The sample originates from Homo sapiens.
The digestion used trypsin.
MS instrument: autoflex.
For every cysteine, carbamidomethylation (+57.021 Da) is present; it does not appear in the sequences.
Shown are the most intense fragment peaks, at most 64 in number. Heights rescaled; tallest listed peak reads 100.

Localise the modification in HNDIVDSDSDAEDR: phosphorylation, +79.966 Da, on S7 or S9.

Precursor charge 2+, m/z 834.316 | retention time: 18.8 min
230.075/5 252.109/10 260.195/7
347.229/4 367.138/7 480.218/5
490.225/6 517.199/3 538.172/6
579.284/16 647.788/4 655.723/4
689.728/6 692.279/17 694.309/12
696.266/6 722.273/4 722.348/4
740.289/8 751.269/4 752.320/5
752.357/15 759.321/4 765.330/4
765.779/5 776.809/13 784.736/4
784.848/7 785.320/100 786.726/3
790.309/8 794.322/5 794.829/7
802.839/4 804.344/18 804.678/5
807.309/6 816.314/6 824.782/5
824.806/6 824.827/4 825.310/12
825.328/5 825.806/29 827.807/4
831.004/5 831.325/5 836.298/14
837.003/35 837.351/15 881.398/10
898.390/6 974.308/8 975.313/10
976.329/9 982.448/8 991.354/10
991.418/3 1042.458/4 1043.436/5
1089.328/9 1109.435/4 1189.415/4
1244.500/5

The modification is on S7: HNDIVDS[+79.9663]DSDAEDR. S7 fits y6 at 692.279, y7 at 807.309 and b8 at 976.329; the alternative, S9, fails to.

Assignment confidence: 0.99
Peak annotations:
- internal ND, 230.08
- b2, 252.11
- b3, 367.14
- b4, 480.22
- y4, 490.23
- b5, 579.28
- y6, 692.28
- b6, 694.31
- y13++, 765.78
- p-H3PO4++, 785.32
- y7, 807.31
- p-H2O++, 825.31
- p-NH3++, 825.81
- y8, 974.31
- y8 M+1, 975.31
- b8, 976.33
- y9-H3PO4, 991.35
- y9, 1089.33